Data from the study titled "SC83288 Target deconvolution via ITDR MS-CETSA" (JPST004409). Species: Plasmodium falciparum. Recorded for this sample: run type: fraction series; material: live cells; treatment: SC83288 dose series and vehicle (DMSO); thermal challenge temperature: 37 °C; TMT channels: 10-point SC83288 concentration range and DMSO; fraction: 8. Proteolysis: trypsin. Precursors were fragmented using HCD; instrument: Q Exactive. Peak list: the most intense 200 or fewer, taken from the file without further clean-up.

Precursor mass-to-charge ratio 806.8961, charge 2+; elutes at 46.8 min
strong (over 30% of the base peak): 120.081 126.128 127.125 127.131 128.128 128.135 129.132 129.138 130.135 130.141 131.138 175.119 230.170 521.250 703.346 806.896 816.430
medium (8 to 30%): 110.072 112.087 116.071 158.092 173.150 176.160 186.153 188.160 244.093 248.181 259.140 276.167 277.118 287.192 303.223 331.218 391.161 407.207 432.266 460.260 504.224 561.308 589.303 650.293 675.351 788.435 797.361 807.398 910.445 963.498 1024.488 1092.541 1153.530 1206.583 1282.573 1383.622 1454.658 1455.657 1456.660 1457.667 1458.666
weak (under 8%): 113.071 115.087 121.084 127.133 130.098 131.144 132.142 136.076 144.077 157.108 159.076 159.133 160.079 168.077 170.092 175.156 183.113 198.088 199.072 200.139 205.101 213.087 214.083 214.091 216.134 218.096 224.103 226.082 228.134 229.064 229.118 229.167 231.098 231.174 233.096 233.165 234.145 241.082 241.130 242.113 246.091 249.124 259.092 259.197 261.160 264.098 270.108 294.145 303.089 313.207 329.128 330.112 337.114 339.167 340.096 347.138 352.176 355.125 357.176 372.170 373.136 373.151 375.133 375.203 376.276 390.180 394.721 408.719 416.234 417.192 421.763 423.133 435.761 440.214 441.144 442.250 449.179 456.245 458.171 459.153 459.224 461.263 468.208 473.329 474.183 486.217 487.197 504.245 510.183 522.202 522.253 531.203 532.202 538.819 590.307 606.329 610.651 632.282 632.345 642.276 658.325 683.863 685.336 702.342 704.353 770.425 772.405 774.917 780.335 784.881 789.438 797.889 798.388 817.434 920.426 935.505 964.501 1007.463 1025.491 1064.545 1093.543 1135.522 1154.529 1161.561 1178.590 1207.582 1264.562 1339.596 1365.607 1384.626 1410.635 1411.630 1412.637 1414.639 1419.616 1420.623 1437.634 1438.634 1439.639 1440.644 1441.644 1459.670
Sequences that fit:
  (tmt)-TEENIFENMTR (confidence 0.99)
Calculated mass: 1611.7766 Da
Error: +0.7 ppm
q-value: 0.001
Organism: Plasmodium falciparum
Residues whose order the peaks leave open: none
Peak assignments:
* 112.087 = immonium R-NH3
* 120.081 = immonium F
* 121.084 = immonium F 13C
* 126.128 = tag reporter
* 127.125 = tag reporter
* 127.131 = tag reporter
* 127.133 = tag reporter
* 128.128 = tag reporter
* 128.135 = tag reporter
* 129.132 = tag reporter
* 129.138 = tag reporter
* 130.135 = tag reporter
* 130.141 = tag reporter
* 131.138 = tag reporter
* 131.144 = tag reporter
* 132.142 = tag reporter 13C
* 157.108 = y1-H2O+
* 158.092 = y1-NH3+
* 175.119 = y1+
* 200.139 = int NI-CO
* 205.101 = int MT-CO
* 218.096 = int NM-CO
* 226.082 = int EN-H2O
* 228.134 = int NI
* 230.170 = cleaved tag
* 231.098 = int EE-CO
* 231.174 = cleaved tag 13C
* 233.096 = int MT
* 233.165 = int IF-CO
* 241.082 = int EE-H2O
* 244.093 = int EN
* 246.091 = int NM
* 249.124 = int FE-CO
* 259.092 = int EE
* 259.140 = y2-NH3+
* 261.160 = int IF
* 276.167 = y2+
* 277.118 = int FE
* 303.223 = a1+
* 329.128 = int NMT-H2O
* 331.218 = b1+
* 339.167 = int ENI-H2O
* 347.138 = int NMT
* 355.125 = int EEN-H2O
* 357.176 = int ENI
* 373.136 = int EEN
* 373.151 = int FEN-H2O
* 375.133 = int ENM
* 375.203 = int NIF
* 390.180 = y3-NH3+
* 391.161 = int FEN
* 407.207 = y3+
* 432.266 = a2+
* 442.250 = b2-H2O+
* 460.260 = b2+
* 461.263 = b2+ 13C
* 486.217 = int EENI
* 504.224 = y4-NH3+
* 504.245 = int ENIF
* 521.250 = y4+
* 522.202 = int FENM
* 522.253 = y4+ 13C
* 561.308 = a3+
* 589.303 = b3+
* 590.307 = b3+ 13C
* 632.282 = y5-H2O+
* 650.293 = y5+
* 675.351 = a4+
* 685.336 = b4-H2O+
* 703.346 = b4+
* 704.353 = b4+ 13C
* 780.335 = y6-NH3+
* 788.435 = a5+
* 789.438 = a5+ 13C
* 797.361 = y6+
* 797.889 = precursor-H2O++
* 798.388 = precursor-H2O++ 13C
* 806.896 = precursor++
* 807.398 = precursor++ 13C
* 816.430 = b5+
* 817.434 = b5+ 13C
* 910.445 = y7+
* 935.505 = a6+
* 963.498 = b6+
* 964.501 = b6+ 13C
* 1007.463 = y8-NH3+
* 1024.488 = y8+
* 1025.491 = y8+ 13C
* 1064.545 = a7+
* 1092.541 = b7+
* 1093.543 = b7+ 13C
* 1135.522 = y9-H2O+
* 1153.530 = y9+
* 1154.529 = y9+ 13C
* 1178.590 = a8+
* 1206.583 = b8+
* 1207.582 = b8+ 13C
* 1264.562 = y10-H2O+
* 1282.573 = y10+